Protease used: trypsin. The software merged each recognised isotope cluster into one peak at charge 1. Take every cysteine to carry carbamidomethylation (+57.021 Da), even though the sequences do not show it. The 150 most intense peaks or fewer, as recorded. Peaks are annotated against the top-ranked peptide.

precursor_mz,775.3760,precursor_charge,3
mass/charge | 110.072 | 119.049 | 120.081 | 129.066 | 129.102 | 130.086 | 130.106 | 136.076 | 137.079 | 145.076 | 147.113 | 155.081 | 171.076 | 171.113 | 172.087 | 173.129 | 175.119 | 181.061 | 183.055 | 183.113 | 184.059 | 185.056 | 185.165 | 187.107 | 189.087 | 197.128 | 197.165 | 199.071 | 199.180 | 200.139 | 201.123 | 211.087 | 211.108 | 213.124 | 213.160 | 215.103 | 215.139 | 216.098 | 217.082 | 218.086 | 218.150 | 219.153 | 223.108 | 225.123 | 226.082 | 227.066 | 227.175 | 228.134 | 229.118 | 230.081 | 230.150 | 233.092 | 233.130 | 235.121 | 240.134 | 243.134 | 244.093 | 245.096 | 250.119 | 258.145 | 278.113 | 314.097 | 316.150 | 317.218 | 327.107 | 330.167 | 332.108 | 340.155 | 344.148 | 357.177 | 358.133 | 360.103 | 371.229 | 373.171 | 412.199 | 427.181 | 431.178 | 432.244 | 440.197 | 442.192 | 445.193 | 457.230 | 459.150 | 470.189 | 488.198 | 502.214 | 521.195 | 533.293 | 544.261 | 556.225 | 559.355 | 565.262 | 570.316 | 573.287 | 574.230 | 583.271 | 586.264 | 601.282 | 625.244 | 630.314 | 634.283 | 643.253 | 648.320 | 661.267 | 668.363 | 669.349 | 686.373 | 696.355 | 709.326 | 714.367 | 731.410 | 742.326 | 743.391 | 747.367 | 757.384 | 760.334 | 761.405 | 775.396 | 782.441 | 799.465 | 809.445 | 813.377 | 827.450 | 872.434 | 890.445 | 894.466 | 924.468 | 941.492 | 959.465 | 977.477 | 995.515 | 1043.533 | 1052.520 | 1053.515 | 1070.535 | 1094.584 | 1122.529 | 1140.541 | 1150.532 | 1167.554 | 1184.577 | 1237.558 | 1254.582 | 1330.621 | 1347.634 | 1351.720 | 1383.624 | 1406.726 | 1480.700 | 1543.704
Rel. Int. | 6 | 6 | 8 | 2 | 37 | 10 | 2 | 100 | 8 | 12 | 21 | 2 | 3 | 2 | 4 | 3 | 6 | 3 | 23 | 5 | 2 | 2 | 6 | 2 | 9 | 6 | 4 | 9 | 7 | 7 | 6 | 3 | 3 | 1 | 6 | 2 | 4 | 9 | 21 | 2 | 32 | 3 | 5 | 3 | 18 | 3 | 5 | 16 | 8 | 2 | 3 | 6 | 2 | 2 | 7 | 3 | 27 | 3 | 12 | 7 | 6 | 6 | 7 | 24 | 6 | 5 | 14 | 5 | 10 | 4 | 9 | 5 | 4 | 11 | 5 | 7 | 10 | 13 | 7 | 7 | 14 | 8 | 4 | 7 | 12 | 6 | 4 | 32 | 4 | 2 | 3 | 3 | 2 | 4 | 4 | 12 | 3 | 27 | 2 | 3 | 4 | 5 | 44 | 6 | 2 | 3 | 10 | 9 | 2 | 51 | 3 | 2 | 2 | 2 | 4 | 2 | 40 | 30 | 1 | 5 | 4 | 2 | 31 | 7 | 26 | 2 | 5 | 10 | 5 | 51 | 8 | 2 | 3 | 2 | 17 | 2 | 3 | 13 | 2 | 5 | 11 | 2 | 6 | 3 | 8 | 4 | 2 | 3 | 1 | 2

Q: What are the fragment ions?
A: 147.113 y_1; 218.150 y_2; 317.218 y_3; 432.244 y_4; 533.293 y_5; 648.320 y_6; 761.405 y_7; 890.445 y_8; 977.477 y_9; 1140.541 y_10; 1254.582 y_11; 1383.624 y_12; 258.145 b_2; 373.171 b_3; 488.198 b_4; 601.282 b_5; 714.367 b_6; 827.450 b_7; 941.492 b_8; 1070.535 b_9; 1184.577 b_10; 1347.634 b_11; 129.102 y_1-18; 130.086 y_1-17; 200.139 y_2-18; 201.123 y_2-17; 630.314 y_6-18; 316.150 y_6-17^2+; 743.391 y_7-18; 872.434 y_8-18; 959.465 y_9-18; 1122.529 y_10-18; 1237.558 y_11-17; 240.134 b_2-18; 470.189 b_4-18; 583.271 b_5-18; 696.355 b_6-18; 809.445 b_7-18; 924.468 b_8-17; 1052.520 b_9-18; 1167.554 b_10-17; 1330.621 b_11-17; 709.326 b_12-17^2+; 230.150 a_2; 573.287 a_5; 686.373 a_6; 171.113 internal VA; 187.107 internal DV-28; 189.087 internal SE-28; 199.071 internal SE-18; 199.180 internal LL-28; 215.103 internal DV; 215.139 internal EI-28; 216.098 internal NE-28; 217.082 internal SE; 225.123 internal EI-18; 226.082 internal NE-18; 227.175 internal LL; 228.134 internal LN; 229.118 internal DL; 243.134 internal EI; 244.093 internal NE; 250.119 internal NY-28; 278.113 internal NY; 314.097 internal DTD-18; 330.167 internal SEI; 332.108 internal DTD; 357.177 internal LNE; 358.133 internal NEN; 360.103 internal EDD; 431.178 internal DTDV; 445.193 internal SEID; 457.230 internal DDLL; 521.195 internal NENY; 136.076 Y immonium; 130.106 y_1-18 M+1; 137.079 Y immonium M+1; 218.086 internal SE M+1; 219.153 y_2 M+1; 245.096 internal NE M+1; 1053.515 b_9-18 M+1

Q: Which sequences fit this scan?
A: KEDDLLLNENYSEIDTDVAK
Certainty: 99%

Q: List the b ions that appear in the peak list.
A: b2, b3, b4, b5, b6, b7, b8, b9, b10 and b11.

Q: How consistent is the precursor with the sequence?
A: The error is -0.2 ppm relative to the theoretical m/z of 775.3762.

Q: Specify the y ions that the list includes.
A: y1, y2, y3, y4, y5, y6, y7, y8, y9, y10, y11 and y12.